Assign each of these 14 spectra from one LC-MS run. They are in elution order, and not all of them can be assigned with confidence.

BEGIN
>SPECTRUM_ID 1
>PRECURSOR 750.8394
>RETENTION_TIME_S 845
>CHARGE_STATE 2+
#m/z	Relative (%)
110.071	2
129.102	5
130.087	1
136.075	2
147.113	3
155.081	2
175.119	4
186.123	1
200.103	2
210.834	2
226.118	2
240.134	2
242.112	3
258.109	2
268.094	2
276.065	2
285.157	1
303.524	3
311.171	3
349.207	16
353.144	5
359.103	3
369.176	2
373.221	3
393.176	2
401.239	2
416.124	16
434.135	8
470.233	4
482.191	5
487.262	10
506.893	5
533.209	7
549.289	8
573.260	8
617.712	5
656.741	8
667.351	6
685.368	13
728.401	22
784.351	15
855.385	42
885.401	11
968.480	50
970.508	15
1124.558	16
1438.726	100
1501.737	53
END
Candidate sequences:
1. [Formyl]-SC[Carbamidomethyl]TGVLAC[Carbamidomethyl]HPQSR (90%)
Ion assignments: 110.071 is imm(H), 175.119 is y1, 276.065 is b2, 359.103 is b3-H2O, 416.124 is b4-H2O, 434.135 is b4, 470.233 is y4-NH3, 487.262 is y4, 533.209 is b5, 784.351 is y6, 855.385 is y7, 968.480 is y8, 1124.558 is y10

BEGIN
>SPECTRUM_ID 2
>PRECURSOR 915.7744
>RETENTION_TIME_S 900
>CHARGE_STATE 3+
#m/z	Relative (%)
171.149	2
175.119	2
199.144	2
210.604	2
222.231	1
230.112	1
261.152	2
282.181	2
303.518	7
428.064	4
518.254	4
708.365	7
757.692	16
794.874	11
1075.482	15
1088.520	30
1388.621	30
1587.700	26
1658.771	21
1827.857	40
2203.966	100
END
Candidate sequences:
1. VVTAGLGGSGSEAAGAAGAGDGVREEGAEGGK at M+1 (60%)
Ion assignments: 171.149 is a2, 199.144 is b2, 230.112 is TAG internal, 261.152 is y3, 282.181 is b3-H2O, 518.254 is y6, 1088.520 is y11, 1388.621 is y15, 1587.700 is y18, 1658.771 is y19, 2203.966 is y26

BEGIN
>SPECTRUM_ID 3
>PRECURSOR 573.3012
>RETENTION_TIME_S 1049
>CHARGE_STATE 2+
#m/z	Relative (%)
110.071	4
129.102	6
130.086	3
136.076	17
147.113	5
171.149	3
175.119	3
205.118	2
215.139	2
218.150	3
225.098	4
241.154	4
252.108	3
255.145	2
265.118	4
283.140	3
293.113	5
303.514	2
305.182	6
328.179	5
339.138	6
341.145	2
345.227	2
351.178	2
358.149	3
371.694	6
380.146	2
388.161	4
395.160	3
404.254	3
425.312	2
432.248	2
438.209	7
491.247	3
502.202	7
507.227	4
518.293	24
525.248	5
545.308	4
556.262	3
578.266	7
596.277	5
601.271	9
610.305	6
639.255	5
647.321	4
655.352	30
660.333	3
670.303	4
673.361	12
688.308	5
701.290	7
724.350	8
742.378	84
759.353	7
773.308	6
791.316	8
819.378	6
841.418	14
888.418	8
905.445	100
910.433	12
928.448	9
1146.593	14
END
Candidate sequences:
1. [Formyl]-LVYSHNVSAK (85%)
Ion assignments: 110.071 is imm(H), 129.102 is y1-H2O, 130.086 is y1-NH3, 136.076 is imm(Y), 147.113 is y1, 218.150 is y2, 225.098 is SH internal, 241.154 is b2, 252.108 is HN internal, 305.182 is y3, 328.179 is y6++, 339.138 is SHN internal, 351.178 is HNV internal, 371.694 is y7++, 388.161 is YSH internal, 404.254 is y4, 438.209 is SHNV internal, 491.247 is b4, 502.202 is YSHN internal, 518.293 is y5, 655.352 is y6, 742.378 is y7, 841.418 is b7, 888.418 is y8-NH3, 905.445 is y8, 910.433 is b8-H2O, 928.448 is b8

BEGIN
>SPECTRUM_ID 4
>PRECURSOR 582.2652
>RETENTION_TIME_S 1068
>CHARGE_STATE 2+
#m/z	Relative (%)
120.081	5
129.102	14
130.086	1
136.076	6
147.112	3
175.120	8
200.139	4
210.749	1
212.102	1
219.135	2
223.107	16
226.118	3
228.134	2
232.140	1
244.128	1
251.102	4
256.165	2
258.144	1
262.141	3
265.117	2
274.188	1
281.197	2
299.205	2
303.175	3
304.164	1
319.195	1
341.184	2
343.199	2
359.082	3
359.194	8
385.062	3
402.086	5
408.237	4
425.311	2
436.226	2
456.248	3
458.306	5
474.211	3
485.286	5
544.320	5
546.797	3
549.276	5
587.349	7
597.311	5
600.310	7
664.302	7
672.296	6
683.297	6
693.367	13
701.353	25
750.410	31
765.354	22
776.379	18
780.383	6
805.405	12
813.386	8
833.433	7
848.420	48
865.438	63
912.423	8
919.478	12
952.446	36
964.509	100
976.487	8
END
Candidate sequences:
1. SYFTDM[Oxidation]VQR at M+1 (85%)
Ion assignments: 120.081 is imm(F), 136.076 is imm(Y), 175.120 is y1, 223.107 is a2, 251.102 is b2, 303.175 is y2, 485.286 is y4-CH4SO, 549.276 is y4, 600.310 is y5-CH4SO, 664.302 is y5, 701.353 is y6-CH4SO, 765.354 is y6, 848.420 is y7-CH4SO, 912.423 is y7

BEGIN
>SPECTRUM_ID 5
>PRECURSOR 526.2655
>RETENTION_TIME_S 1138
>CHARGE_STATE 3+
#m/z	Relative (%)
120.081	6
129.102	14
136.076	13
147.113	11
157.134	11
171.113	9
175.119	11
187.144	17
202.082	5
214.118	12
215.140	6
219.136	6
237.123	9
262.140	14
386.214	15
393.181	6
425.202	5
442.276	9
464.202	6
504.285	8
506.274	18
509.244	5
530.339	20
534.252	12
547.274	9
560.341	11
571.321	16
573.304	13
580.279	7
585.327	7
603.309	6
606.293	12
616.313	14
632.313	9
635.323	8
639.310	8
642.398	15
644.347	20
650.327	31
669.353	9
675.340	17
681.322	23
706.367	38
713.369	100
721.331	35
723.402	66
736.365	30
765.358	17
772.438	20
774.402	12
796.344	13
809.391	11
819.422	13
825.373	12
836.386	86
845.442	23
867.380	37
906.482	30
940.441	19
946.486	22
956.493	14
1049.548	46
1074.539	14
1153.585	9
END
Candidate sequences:
1. MGELAQTAEDIRNK at M+1 (90%)
Ion assignments: 129.102 is y1-H2O, 147.113 is y1, 530.339 is y4, 573.304 is y10++, 774.402 is y6, 845.442 is y7, 946.486 is y8, 1074.539 is y9

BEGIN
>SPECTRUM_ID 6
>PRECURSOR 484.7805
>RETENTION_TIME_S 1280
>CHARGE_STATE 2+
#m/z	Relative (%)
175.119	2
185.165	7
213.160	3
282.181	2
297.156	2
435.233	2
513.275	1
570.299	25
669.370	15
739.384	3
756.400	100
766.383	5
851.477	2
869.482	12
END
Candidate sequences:
1. VLSVGD[Dehydrated]GIAR (85%)
Ion assignments: 175.119 is y1, 185.165 is a2, 213.160 is b2, 282.181 is b3-H2O, 513.275 is y5, 570.299 is y6, 669.370 is y7, 756.400 is y8, 851.477 is y9-H2O, 869.482 is y9

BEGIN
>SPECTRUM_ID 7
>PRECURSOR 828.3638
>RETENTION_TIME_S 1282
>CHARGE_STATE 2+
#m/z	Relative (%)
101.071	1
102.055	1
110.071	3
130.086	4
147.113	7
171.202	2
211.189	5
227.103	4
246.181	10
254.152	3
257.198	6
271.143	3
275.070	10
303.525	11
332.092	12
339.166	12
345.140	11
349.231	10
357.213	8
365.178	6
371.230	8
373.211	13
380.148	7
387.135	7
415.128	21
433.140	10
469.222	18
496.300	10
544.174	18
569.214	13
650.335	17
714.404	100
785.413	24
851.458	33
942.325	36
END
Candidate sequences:
1. [Formyl]-MDGTENEHPEIEVK (90%)
Ion assignments: 102.055 is imm(E), 110.071 is imm(H), 130.086 is y1-NH3, 147.113 is y1, 227.103 is PE internal, 246.181 is y2, 275.070 is b2, 332.092 is b3, 345.140 is TEN internal, 357.213 is y3-H2O, 415.128 is b4-H2O, 433.140 is b4, 544.174 is b5-H2O, 714.404 is y6, 851.458 is y7, 942.325 is b8

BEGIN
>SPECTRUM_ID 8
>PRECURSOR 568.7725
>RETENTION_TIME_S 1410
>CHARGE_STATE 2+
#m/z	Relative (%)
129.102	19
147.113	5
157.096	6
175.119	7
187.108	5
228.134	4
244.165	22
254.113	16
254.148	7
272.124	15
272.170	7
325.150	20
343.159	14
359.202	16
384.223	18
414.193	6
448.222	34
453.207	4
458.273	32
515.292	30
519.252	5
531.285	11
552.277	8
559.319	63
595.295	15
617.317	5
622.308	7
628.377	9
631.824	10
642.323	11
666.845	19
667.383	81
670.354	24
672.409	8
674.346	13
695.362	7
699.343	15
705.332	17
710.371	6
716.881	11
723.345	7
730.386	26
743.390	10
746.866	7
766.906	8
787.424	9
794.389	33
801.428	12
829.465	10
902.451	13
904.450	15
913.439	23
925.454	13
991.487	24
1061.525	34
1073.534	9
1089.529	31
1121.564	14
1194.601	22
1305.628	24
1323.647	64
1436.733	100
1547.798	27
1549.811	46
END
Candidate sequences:
1. [Formyl]-VGSAAQFPGM[Oxidation]K (85%)
Ion assignments: 129.102 is y1-H2O, 147.113 is y1, 157.096 is a2, 254.113 is b3-H2O, 272.124 is b3, 325.150 is b4-H2O, 343.159 is b4, 384.223 is y4-CH4SO, 414.193 is b5, 448.222 is y4, 595.295 is y5, 723.345 is y6, 730.386 is y7-CH4SO, 794.389 is y7, 801.428 is y8-CH4SO

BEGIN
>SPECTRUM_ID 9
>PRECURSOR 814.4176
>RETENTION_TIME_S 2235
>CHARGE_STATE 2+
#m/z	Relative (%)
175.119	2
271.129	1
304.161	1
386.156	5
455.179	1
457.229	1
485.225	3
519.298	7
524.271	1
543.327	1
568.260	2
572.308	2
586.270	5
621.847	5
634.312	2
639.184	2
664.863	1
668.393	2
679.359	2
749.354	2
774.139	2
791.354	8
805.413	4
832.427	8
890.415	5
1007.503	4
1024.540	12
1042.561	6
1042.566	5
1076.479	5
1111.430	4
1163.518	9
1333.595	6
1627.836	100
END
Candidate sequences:
1. [Formyl]-IEDVTPIPTDSTRR (85%)
Ion assignments: 175.119 is y1, 271.129 is b2, 386.156 is b3, 457.229 is a4, 485.225 is b4, 519.298 is y4, 524.271 is PIPTD internal, 568.260 is b5-H2O, 572.308 is y10++, 586.270 is b5, 621.847 is y11++, 679.359 is y12++, 805.413 is precursor-H2O++, 832.427 is y7, 1024.540 is y9-H2O, 1042.566 is y9, 1627.836 is precursor

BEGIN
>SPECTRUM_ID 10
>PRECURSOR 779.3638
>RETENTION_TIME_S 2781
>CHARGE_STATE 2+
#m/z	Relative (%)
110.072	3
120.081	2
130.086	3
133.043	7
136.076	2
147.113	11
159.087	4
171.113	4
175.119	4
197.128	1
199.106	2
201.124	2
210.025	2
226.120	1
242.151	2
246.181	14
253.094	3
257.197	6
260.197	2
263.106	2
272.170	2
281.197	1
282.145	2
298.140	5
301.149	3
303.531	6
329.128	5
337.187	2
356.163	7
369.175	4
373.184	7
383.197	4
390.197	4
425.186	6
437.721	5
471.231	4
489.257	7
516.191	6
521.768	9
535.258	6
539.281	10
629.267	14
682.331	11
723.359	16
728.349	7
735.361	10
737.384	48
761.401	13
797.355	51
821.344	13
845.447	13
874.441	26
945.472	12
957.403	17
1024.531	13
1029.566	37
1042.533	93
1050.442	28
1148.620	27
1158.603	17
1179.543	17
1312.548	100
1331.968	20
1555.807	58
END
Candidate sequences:
1. C[Pyro-carbamidomethyl]VIC[Carbamidomethyl]PAHGTAFDVK (70%)
Ion assignments: 110.072 is imm(H), 120.081 is imm(F), 130.086 is y1-NH3, 133.043 is imm(C(cam)), 147.113 is y1, 246.181 is y2, 329.128 is C[Carbamidomethyl]PA internal, 356.163 is b3, 437.721 is y8++, 516.191 is b4, 521.768 is y10++, 535.258 is PAHGTA internal, 737.384 is y7, 821.344 is b7, 874.441 is y8, 945.472 is y9, 1024.531 is y10-H2O, 1042.533 is y10, 1050.442 is b10, 1312.548 is b12

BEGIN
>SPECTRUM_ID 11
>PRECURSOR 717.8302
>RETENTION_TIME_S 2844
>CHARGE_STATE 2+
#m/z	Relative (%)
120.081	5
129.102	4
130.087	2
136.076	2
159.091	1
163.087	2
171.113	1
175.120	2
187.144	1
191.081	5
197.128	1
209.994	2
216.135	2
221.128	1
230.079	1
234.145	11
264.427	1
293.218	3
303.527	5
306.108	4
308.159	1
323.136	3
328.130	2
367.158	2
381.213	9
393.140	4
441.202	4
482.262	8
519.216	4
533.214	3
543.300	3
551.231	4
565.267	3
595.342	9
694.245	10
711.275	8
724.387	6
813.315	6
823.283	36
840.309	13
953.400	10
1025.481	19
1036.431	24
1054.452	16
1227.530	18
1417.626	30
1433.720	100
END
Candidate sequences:
1. KGDSWDELTFSK + a sodium ion in place of a proton (+21.982 Da) (site open) (90%)
Ion assignments: 120.081 is imm(F), 129.102 is y1-H2O, 130.087 is y1-NH3, 159.091 is imm(W), 216.135 is y2-H2O, 234.145 is y2, 306.108 is b3-NH3, 323.136 is b3, 381.213 is y3, 393.140 is b4-NH3, 482.262 is y4, 519.216 is b9-NH3++, 595.342 is y5, 694.245 is b6-NH3, 711.275 is b6, 724.387 is y6, 823.283 is b7-NH3, 840.309 is b7, 953.400 is b8, 1025.481 is y8, 1036.431 is b9-H2O, 1054.452 is b9

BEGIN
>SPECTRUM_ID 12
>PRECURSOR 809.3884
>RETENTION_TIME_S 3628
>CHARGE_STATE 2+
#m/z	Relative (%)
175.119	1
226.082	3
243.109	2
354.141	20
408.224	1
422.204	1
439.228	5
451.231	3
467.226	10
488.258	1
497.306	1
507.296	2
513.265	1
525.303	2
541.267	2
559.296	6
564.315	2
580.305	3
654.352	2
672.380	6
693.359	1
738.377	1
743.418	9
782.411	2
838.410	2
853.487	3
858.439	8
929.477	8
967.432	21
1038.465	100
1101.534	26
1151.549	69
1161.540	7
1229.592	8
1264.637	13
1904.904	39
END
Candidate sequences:
1. ANGQ[Ammonia-loss]IIAC[Carbamidomethyl]NEIFER (55%)
2. AN[Ammonia-loss]GQIIAC[Carbamidomethyl]NEIFER (20%)
These differ only in where the modification sits.
Ion assignments (best match): 175.119 is y1, 226.082 is b3-NH3, 243.109 is b3, 354.141 is b4, 439.228 is a5, 451.231 is y3, 467.226 is b5, 564.315 is y4, 580.305 is b6, 693.359 is y5, 967.432 is y7, 1038.465 is y8, 1151.549 is y9, 1264.637 is y10

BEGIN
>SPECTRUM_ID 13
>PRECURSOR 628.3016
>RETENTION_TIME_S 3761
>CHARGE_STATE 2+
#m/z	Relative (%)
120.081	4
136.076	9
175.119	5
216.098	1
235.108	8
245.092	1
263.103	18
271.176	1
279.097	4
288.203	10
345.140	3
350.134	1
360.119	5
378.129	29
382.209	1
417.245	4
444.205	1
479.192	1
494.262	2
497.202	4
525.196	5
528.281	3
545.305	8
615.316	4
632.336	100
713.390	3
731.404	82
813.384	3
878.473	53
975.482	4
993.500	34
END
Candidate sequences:
1. [Formyl]-AYDFVSQEIR (80%)
Ion assignments: 120.081 is imm(F), 136.076 is imm(Y), 175.119 is y1, 216.098 is SQ internal, 235.108 is a2, 245.092 is b2-H2O, 263.103 is b2, 271.176 is y2-NH3, 279.097 is YD internal, 288.203 is y2, 345.140 is SQE internal, 350.134 is a3, 360.119 is b3-H2O, 378.129 is b3, 417.245 is y3, 497.202 is a4, 525.196 is b4, 528.281 is y4-NH3, 545.305 is y4, 632.336 is y5, 713.390 is y6-H2O, 731.404 is y6, 878.473 is y7, 975.482 is y8-H2O, 993.500 is y8

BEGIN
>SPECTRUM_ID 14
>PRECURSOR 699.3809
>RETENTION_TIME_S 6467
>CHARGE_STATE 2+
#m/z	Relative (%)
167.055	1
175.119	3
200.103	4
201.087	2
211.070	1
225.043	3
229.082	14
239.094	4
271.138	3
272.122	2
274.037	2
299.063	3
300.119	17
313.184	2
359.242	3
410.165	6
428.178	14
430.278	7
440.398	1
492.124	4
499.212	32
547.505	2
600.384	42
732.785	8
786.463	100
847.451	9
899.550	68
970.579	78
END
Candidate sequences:
1. [Formyl]-EAAQALWGLAALR (85%)
Ion assignments: 175.119 is y1, 200.103 is AQ internal, 201.087 is a2, 211.070 is b2-H2O, 229.082 is b2, 271.138 is AAQ internal, 272.122 is a3, 300.119 is b3, 359.242 is y3, 410.165 is b4-H2O, 428.178 is b4, 430.278 is y4, 499.212 is b5, 600.384 is y6, 786.463 is y7, 899.550 is y8, 970.579 is y9

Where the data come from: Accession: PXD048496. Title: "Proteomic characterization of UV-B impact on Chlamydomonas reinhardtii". This sample is of Chlamydomonas reinhardtii origin. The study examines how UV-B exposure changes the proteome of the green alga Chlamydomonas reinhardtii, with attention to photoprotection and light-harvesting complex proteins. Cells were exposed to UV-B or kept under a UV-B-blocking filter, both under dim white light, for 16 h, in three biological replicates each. Recorded for this sample: material: cells, membrane-enriched pellet; treatment: control (UV-B blocked); time: 16 h; medium: High Salt Medium. The digest was prepared with trypsin. Measurements were performed with Q Exactive HF as the instrument.